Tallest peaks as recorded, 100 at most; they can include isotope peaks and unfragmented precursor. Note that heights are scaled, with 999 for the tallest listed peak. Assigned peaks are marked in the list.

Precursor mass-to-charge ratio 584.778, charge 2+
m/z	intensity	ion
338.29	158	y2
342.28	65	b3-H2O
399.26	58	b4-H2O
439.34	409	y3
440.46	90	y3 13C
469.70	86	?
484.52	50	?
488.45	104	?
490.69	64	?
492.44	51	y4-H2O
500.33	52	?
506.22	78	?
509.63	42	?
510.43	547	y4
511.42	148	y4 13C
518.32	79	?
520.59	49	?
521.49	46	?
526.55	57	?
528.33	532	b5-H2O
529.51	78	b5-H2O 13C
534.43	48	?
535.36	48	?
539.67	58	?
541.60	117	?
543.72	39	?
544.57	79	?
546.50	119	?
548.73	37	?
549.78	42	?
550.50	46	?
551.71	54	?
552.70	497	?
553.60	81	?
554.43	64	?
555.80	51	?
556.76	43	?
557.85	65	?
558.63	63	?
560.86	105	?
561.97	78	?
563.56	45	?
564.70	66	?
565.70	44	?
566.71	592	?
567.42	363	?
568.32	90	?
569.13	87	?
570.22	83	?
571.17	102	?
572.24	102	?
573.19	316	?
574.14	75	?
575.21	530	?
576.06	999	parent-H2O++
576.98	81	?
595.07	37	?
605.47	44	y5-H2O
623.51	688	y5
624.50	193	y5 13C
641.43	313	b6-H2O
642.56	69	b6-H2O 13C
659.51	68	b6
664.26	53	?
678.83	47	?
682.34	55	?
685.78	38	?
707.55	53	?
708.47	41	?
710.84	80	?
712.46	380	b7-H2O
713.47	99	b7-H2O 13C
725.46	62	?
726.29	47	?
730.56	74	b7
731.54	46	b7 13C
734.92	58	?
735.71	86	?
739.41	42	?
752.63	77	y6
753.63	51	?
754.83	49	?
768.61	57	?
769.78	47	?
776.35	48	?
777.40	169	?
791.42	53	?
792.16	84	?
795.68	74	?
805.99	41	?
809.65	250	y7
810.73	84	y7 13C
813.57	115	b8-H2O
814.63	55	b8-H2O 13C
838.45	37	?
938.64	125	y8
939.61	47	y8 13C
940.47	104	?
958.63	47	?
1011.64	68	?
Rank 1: ETEGELATYR, probability 99%
Modified residues: none
Explained intensity: 47%
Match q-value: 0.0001
Neutral mass: 1167.541 Da

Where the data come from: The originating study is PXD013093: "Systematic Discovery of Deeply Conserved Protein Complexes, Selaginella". Species: Selaginella moellendorffii. Sample conditions: run type: fraction series; material: green tissue; extract: native protein extract, size exclusion chromatography; fraction: SEC fraction 20. Digestion: trypsin. The mass spectrometer used for acquisition was Orbitrap Fusion Lumos. The fragment scans are low resolution (about ±0.5 m/z).